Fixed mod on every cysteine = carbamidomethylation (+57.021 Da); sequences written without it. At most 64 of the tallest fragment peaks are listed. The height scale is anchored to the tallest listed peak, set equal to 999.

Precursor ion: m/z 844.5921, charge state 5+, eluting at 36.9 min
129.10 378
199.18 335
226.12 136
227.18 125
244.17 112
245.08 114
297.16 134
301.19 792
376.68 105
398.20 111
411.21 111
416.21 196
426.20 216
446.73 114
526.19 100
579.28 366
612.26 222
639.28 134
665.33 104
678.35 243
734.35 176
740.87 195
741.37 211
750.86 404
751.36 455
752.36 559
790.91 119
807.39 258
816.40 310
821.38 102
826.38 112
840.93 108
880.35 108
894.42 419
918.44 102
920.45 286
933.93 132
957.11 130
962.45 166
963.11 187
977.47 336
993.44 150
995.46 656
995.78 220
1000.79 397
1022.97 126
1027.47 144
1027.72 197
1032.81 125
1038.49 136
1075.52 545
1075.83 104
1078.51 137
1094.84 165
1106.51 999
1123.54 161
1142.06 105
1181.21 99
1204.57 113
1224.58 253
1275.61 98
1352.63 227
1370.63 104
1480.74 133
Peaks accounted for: y2 244.17 | y3 301.19 | y4 416.21 | y5 579.28 | y6 678.35 | y7 807.39 | y8 894.42 | y9 995.46 | y10 1123.54 | y11 1224.58 | y12 1352.63 | y13 1480.74 | y13++ 740.87 | y15++ 840.93 | y20++ 1142.06 | y25+++ 962.45 | y26+++ 1000.79 | y27+++ 1038.49 | b2 227.18 | b6 665.33 | b7 752.36 | b7++ 376.68 | b9 920.45 | b10 977.47 | b11 1106.51 | b28+++ 1032.81 | b32+++ 1181.21 | y1-H2O 129.10 | y4-H2O 398.20 | b7-H2O 734.35 | a2 199.18 | a11 1078.51 | int PAG 226.12 | int ED 245.08 | y13++ isotope 741.37
Match: ILEDHGSPAGEIDDEDKDKDETETVKQTQTSEVYDGPK
Assignment confidence: very strong
PTMs: none; Elemental formula: C176H276N46O74; Theoretical neutral mass: 4217.9248 Da; Precursor error: -0.2 ppm; Bond coverage: 22 of 37; Neutral mass: 4217.924 Da; Stretches of unproven order: E3-G6, P8-A9, D14-D18, K19-E23, T24-V25, P37-K38

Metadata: The sample comes from Homo sapiens. Conditions of this sample: clinical group: histologically normal; time: fetal; material: ovary; extract: basic reversed-phase peptide fractionation; method: basic reversed-phase fractionation, LTQ Orbitrap Elite; fraction: 21. The proteins had been digested by trypsin. Peptides were fragmented with HCD.